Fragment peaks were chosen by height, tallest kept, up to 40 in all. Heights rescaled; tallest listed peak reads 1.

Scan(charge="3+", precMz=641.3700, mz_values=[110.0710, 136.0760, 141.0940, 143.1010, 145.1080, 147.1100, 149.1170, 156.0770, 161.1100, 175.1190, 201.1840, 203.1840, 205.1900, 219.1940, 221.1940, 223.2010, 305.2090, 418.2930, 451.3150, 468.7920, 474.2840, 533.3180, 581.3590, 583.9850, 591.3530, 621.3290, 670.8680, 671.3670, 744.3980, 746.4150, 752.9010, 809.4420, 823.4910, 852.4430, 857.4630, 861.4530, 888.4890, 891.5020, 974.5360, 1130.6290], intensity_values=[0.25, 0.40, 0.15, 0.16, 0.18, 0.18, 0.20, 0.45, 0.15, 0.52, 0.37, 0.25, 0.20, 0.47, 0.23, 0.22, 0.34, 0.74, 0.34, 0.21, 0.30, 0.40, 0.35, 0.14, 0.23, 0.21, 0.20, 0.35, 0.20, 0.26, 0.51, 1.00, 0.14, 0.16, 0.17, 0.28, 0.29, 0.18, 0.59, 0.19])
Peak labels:
175.12,y(1) +R
823.49,y(4) +SK(+304.21)E
468.79,y(5)^2 +L
533.32,y(6)^2 +E
671.37,y(8)^2 +FE
752.90,y(9)^2 +Y
418.29,b(1) +(+304.21)-L
581.36,b(2) +Y
857.46,b(4) +FE
136.08,immonium Y
Peptide: (+304.21)-LYFEELSK(+304.21)ER - confident
Chemical formula: C74[13C]14H140N20[15N]2O25
Mass error: +5.8 ppm
Share of listed intensity explained: 31%
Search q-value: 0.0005
From protein: Carbamoyl phosphate synthase arginine-specific large chain (PHATRDRAFT_24195, B7GEG8)
Position in protein: 983-992
Organism: Phaeodactylum tricornutum
Neutral mass: 1921.088 Da
Order not shown by the fragments: F3-E4, S7-E9

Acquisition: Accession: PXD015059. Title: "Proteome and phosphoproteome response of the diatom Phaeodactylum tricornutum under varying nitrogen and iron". The sample was prepared from Phaeodactylum tricornutum. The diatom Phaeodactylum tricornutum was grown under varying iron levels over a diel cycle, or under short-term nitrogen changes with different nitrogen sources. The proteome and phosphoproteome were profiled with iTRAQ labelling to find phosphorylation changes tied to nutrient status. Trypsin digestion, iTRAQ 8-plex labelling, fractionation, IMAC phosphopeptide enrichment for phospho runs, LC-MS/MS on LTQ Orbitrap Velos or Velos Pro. Sample conditions: material: cells. The proteins had been digested by trypsin. MS/MS acquired on LTQ Orbitrap Velos.